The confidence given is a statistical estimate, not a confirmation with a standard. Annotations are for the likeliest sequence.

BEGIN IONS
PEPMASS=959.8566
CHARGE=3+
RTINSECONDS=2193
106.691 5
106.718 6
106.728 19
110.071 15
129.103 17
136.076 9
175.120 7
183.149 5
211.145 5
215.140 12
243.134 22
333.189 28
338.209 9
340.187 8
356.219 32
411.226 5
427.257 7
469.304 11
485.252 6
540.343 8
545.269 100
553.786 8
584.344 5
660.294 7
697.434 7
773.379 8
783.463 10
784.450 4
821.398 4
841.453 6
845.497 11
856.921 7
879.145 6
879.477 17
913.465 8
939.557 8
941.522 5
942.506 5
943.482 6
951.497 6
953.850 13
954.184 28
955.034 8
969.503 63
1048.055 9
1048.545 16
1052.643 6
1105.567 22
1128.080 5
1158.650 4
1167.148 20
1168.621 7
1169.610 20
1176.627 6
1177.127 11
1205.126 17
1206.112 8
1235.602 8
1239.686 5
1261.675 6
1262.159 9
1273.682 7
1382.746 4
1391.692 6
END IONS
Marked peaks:
175.12	y1 +R
333.19	y3 +TG
545.27	y5 +PD
660.29	y6 +D
773.38	y7 +L
969.50	y9 +PV
485.25	y9^2+
553.79	y10^2+ +H
1235.60	y11 +E
1391.69	y13 +GV
821.40	y15^2+ +SY
856.92	y16^2+ +A
913.47	y17^2+ +L
1048.06	y20^2+ +GVI
1105.57	y21^2+ +D
1169.61	y22^2+ +K
1205.13	y23^2+ +A
1261.68	y24^2+ +L
841.45	y24^3+
879.15	y25^3+ +L
243.13	b2 +EI
356.22	b3 +L
469.30	b4 +L
540.34	b5 +A
783.46	b7 +KD
939.56	b9 +GV
1052.64	b10 +I
955.03	b18^2+
1167.15	b22^2+
951.50	y9-H2O
338.21	b3-H2O
1158.65	b22-NH3^2+
215.14	a2
953.85	parent-H2O^3+
954.18	parent-NH3^3+
110.07	Imm-H
136.08	Imm-Y
879.48	y25^3+ isotope
Best match: EILLAKDGVILASYGVEHPVLDPDTGR, probability 0.99
Mods: none
Formula: C129H209N33O41
Mass error: +6.8 ppm
Explained intensity: 75%
Backbone bonds with an ion: 19 of 26
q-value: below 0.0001
Protein's organism: Methanococcus maripaludis
Precursor neutral mass: 2876.548 Da
Order taken from the database: E1-I2, G8-V9, S13-Y14, G15-V16, P19-V20, P23-D24, T25-G26

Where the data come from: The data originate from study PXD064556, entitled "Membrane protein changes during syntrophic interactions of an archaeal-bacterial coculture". The study covers Nitratidesulfovibrio vulgaris str. Hildenborough and Methanococcus maripaludis S2. Enzyme: trypsin. For these measurements the instrument was Orbitrap Exploris 480 and fragmentation was done by HCD.